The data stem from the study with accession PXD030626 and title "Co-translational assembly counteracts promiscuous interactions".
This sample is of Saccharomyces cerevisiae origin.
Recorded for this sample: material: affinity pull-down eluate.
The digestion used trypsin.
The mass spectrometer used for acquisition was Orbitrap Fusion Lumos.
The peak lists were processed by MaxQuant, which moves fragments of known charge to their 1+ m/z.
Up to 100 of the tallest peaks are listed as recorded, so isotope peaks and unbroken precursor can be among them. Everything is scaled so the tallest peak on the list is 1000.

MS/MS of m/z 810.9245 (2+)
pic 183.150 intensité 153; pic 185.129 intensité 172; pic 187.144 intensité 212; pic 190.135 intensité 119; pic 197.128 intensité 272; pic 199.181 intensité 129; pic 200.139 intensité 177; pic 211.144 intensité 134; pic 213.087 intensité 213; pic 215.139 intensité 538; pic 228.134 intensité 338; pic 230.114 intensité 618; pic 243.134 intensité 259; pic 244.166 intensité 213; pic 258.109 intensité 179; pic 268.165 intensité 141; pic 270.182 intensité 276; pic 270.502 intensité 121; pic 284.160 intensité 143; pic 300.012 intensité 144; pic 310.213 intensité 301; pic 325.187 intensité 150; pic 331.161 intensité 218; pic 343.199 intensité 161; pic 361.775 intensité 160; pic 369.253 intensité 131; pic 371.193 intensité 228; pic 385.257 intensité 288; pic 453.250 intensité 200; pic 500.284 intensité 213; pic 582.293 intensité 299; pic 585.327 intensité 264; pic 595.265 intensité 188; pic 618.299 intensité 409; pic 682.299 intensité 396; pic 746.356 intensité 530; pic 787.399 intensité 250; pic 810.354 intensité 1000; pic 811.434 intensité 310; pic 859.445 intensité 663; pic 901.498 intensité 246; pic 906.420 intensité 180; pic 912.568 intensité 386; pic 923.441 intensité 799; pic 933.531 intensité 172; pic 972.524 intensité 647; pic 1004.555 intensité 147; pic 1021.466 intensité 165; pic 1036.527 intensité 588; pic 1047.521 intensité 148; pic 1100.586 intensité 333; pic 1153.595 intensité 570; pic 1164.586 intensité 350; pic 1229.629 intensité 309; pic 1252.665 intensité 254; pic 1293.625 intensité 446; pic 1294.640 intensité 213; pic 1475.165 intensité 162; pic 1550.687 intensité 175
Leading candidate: ITIEQLLQSSWM[+15.9949]R (prob. 98%)
Modified residues: oxidation on M12
Monoisotopic mass: 1619.8341 Da
Mass error: +0.2 ppm
Explained intensity: 44%
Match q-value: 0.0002
Organism: Saccharomyces cerevisiae
Order not shown by the fragments: I1-T2, L7-Q8, S10-R13
Labelled peaks:
a2+	187.144
b2-H2O+	197.128
b2+	215.139
b3-H2O+	310.213
internal IEQ	371.193
b5+	585.327
y4+	595.265
y5-CH4SO+	618.299
y5+	682.299
y6-CH4SO+	746.356
y7-CH4SO+	859.445
y7-NH3+	906.420
y7+	923.441
y8-CH4SO+	972.524
y8+	1036.527
y9-CH4SO+	1100.586
y9+	1164.586
y10-CH4SO+	1229.629
y10+	1293.625